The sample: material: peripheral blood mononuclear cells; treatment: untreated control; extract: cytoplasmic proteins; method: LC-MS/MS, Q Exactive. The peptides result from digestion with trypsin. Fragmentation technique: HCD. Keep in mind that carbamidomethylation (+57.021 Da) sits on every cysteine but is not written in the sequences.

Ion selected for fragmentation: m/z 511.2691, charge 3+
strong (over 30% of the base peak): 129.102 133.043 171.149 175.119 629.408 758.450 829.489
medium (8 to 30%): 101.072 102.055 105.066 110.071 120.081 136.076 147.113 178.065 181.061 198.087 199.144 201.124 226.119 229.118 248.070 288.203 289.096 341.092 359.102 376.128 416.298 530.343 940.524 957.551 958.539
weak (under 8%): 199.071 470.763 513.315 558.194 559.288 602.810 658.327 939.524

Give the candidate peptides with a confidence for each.
1. VVESCQAEVNKLR, probability 0.99

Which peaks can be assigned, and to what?
ion	m/z
y1	175.119
y2	288.203
y3	416.298
y4	530.343
y5	629.408
y6	758.450
y7	829.489
y8	957.551
y9(2+)	559.288
y10(2+)	602.810
b2	199.144
y4-17	513.315
y8-17	940.524
y8-17(2+)	470.763
y11-18(2+)	658.327
a2	171.149
int(VE-28)	201.124
int(VE)	229.118
int(SC)	248.070
int(CQ)	289.096
int(SCQ)	376.128
imm. Q	101.072
imm. E	102.055
imm. C(cam)	133.043

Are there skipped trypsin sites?
The chain stayed uncut after K11, which makes 1.

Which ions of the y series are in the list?
y1, y2, y3, y4, y5, y6, y7, y8, y9 and y10.

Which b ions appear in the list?
b2.

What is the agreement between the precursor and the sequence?
The calculated m/z is 511.2681, so the error is +2.0 ppm.